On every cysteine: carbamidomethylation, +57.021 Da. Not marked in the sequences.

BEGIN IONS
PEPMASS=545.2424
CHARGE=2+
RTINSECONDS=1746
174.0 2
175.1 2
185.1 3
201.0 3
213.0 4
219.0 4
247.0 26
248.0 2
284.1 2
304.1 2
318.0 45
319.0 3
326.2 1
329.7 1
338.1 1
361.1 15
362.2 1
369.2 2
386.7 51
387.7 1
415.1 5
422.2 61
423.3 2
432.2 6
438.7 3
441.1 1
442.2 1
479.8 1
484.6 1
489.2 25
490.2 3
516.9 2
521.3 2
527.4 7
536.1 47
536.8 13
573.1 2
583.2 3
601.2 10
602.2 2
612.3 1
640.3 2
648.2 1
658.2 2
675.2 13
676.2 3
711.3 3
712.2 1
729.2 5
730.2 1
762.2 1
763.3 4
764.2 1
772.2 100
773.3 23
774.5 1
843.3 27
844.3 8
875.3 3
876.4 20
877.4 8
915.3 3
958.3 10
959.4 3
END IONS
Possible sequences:
  MDAPWGAGER (prob. 99%)
Mods: none | Share of listed intensity explained: 82% | Backbone bonds with an ion: 8 of 9 | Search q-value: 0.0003 | Order taken from the database: G8-E9
Ions assigned: 361.1 (y3 +GER), 432.2 (y4 +A), 489.2 (y5 +G), 675.2 (y6 +W), 772.2 (y7 +P), 386.7 (y7^2), 843.3 (y8 +A), 422.2 (y8^2), 958.3 (y9 +D), 247.0 (b2 +MD), 318.0 (b3 +A), 601.2 (b5 +PW), 729.2 (b7 +GA), 915.3 (b9 +GE), 583.2 (b5-18), 640.3 (b6-18), 711.3 (b7-18), 219.0 (a2), 536.1 (precursor-18^2), 362.2 (y3 13C), 490.2 (y5 13C), 602.2 (b5 13C), 676.2 (y6 13C), 712.2 (b7-18 13C), 730.2 (b7 13C), 773.3 (y7 13C), 844.3 (y8 13C), 959.4 (y9 13C)

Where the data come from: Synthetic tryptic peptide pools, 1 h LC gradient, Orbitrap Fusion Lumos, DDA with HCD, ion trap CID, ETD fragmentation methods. Sample details: run type: standard; material: synthetic tryptic peptide pool. The technique used to fragment the peptides was CID. Fragment masses are of low resolution, good to about 0.5 m/z. Sample: chemically synthesised peptides.